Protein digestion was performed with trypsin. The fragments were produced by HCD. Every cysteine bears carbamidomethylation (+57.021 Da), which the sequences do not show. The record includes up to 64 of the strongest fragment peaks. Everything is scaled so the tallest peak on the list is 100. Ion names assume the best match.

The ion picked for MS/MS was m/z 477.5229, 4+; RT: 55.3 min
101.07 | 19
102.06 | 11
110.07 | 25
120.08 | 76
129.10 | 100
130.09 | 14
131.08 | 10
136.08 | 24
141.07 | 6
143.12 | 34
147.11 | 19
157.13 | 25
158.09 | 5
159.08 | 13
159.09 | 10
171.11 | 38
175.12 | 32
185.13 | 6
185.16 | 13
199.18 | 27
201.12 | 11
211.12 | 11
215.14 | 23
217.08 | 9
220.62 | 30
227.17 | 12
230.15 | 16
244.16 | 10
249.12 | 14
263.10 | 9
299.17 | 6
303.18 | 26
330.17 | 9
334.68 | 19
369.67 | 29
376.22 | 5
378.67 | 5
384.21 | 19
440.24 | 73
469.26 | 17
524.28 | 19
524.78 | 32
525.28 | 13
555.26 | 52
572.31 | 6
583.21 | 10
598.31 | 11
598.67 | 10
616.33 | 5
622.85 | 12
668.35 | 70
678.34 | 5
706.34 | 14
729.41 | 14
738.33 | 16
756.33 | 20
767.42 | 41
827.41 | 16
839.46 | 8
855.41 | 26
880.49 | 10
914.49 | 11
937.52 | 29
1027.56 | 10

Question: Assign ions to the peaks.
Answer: 175.12 y(1)+ +R; 303.18 y(3)+ +GA; 440.24 y(4)+ +H; 220.62 y(4)++; 555.26 y(5)+ +D; 668.35 y(6)+ +L; 334.68 y(6)++; 767.42 y(7)+ +V; 384.21 y(7)++; 880.49 y(8)+ +L; 937.52 y(9)+ +G; 469.26 y(9)++; 598.67 y(17)+++; 171.11 b(2)+ +LG; 616.33 b(6)+; 729.41 b(7)+ +L; 1027.56 b(10)+ +IQG; 158.09 y(1)-NH3+; 524.28 y(10)-H2O++; 524.78 y(10)-NH3++; 598.31 b(6)-H2O+; 143.12 a(2)+; 244.16 a(3)+; 131.08 int(GT-CO); 141.07 int(GT-H2O); 159.08 int(GT); 199.18 int(LI-CO); 217.08 int(TD); 227.17 int(LI); 230.15 int(TK); 299.17 int(IQG); 101.07 Q immonium; 110.07 H immonium

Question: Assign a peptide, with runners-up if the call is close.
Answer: LGTDTKLIQGLVLDHGAR [near certain, 99%]

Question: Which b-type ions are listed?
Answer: b2, b6, b7 and b10.

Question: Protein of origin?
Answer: T-complex protein 1 subunit zeta-2 (CCT6B, Q92526), residues 200 to 217.

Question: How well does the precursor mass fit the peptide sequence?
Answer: The calculated m/z comes out at 477.5232, for an error of -0.6 ppm.